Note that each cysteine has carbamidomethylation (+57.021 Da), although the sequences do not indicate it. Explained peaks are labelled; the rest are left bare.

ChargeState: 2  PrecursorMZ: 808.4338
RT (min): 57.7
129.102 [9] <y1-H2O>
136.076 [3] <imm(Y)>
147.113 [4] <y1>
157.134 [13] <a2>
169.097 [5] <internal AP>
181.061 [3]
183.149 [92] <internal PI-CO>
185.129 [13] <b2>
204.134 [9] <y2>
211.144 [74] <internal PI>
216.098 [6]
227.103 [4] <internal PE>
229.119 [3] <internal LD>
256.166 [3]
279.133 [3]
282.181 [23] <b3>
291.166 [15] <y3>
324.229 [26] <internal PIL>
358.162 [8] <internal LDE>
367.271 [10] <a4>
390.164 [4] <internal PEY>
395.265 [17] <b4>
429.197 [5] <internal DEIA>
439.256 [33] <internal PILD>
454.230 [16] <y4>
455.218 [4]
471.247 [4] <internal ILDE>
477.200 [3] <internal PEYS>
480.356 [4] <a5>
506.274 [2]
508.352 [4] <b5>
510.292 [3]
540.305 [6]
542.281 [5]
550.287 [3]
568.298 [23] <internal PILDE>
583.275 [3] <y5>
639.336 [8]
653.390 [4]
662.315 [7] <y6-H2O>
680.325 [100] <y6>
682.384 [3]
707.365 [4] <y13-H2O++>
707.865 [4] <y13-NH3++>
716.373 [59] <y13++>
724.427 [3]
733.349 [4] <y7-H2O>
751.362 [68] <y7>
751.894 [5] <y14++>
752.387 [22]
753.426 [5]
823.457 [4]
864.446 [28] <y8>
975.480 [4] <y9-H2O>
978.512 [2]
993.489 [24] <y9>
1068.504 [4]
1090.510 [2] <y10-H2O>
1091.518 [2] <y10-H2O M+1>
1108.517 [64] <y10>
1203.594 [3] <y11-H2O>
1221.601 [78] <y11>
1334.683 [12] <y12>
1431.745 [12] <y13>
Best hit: IAPILDEIAPEYSGK
Conf.: very high
Calculated mass: 1614.8505 Da
Precursor mass error: +1.6 ppm
Explained intensity: 91%
Backbone bonds with an ion: 14 of 14
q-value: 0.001
Species: Photorhabdus laumondii
Precursor neutral mass: 1614.853 Da
Specificity: one end was not made by the enzyme
Stretches of unproven order: none

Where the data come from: Sample organism: Photorhabdus laumondii. Cleavage enzyme: trypsin. Instrument = Q Exactive.